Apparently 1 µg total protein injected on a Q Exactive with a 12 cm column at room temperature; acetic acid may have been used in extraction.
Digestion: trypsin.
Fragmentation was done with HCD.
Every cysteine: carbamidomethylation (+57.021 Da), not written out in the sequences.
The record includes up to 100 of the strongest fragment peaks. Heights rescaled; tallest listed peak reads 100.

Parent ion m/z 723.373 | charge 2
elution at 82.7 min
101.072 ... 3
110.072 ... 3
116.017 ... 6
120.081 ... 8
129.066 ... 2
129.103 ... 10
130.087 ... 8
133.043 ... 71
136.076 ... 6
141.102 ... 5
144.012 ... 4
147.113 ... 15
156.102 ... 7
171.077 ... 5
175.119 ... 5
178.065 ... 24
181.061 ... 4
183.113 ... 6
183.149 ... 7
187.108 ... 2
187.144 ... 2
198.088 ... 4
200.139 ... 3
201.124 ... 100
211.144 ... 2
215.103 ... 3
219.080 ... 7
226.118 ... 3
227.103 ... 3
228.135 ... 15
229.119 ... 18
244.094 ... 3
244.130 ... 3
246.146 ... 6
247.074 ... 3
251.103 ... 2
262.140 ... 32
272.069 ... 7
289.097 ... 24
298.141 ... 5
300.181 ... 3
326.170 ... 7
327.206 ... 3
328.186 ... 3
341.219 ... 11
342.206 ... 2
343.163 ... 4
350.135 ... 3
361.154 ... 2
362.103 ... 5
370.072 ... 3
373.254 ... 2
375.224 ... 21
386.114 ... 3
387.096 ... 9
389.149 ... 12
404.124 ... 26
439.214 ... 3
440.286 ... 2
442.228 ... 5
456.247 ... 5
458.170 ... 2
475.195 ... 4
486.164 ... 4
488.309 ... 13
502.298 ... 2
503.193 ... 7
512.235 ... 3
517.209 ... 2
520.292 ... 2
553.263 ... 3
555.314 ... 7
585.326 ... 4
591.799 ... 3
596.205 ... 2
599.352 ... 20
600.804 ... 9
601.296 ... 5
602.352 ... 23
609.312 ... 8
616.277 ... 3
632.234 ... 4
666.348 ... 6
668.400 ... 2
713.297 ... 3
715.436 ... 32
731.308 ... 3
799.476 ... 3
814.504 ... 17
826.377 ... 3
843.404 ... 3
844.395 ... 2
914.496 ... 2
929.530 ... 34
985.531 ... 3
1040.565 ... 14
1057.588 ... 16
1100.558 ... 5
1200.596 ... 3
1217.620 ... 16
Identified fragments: 101.072 immonium Q, 129.103 y1-H2O, 130.087 y1-NH3, 133.043 immonium C(cam), 147.113 y1, 187.108 internal DV-CO, 200.139 internal LN-CO, 201.124 a2, 215.103 internal DV, 228.135 internal LN, 229.119 b2, 244.094 internal QD, 244.130 y2-H2O, 262.140 y2, 289.097 internal CQ, 328.186 internal DVL, 341.219 internal LNL, 342.206 internal LLD, 343.163 internal QDV, 361.154 a3, 375.224 y3, 389.149 b3, 404.124 internal CQD, 440.286 internal VLNL, 442.228 internal DVLN, 456.247 internal QDVL, 488.309 y4, 503.193 internal CQDV, 517.209 b4, 520.292 y9-H2O^2, 585.326 y5-NH3, 600.804 y10-NH3^2, 602.352 y5, 609.312 y10^2, 632.234 b5, 713.297 b6-H2O, 715.436 y6, 731.308 b6, 814.504 y7, 826.377 b7-H2O, 844.395 b7, 929.530 y8, 1040.565 y9-NH3, 1057.588 y9, 1200.596 y10-NH3, 1217.620 y10
Putative peptide: DICQDVLNLLDK
Confidence: 99%
Modifications: only the fixed ones
Chemical formula: C61H104N16O22S
Calculated mass: 1444.7232 Da
Share of listed intensity explained: 70%
Bonds covered: 10 of 11
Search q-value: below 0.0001
Order not fixed by the main ion series: D1-I2
Looks chimeric with: DMDYAFLPIDADSIPEVVR [z=3] - 175.119 y1, 247.074 b2, 362.103 b3, 373.254 y3, 502.298 y4, 596.205 b5, 599.352 y5, 914.496 y8, 985.531 y9, 1100.558 y10